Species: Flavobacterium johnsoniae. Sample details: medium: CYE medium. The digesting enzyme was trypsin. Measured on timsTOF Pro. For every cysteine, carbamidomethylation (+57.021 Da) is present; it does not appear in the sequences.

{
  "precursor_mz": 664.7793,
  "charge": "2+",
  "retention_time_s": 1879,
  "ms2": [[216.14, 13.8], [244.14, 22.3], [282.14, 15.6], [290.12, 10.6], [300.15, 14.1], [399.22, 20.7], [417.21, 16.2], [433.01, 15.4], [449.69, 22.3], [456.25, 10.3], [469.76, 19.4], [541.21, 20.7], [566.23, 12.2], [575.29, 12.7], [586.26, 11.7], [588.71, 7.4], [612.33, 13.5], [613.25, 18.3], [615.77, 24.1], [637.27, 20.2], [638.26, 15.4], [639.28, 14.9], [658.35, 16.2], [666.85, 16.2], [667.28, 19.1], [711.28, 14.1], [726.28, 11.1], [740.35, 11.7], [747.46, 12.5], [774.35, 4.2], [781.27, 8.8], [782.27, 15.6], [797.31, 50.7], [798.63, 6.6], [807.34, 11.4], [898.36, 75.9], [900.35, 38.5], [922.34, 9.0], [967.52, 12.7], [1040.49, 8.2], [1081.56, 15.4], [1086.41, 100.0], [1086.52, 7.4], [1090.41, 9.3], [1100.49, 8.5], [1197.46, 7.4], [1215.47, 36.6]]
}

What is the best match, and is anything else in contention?
IEGMTCAMGCAK [99%]

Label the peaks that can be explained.
b3-H2O 282.14; internal-GMT 290.12; b3 300.15; y8(2+) 449.69; y5 566.23; y6 637.27; y7 797.31; y8 898.36; y10 1086.41; y11-H2O 1197.46; y11 1215.47

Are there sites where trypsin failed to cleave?
Missed sites: 0.

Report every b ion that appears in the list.
b3.

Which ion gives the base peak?
m/z: 1086.41 | Ion: y10 | Description: the last 10 residues (GMTCAMGCAK), charge 1+

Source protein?
Fjo10 (fjo10, Q9EZL5), residues 56 to 67; the same sequence is also encoded elsewhere (other genes: 2).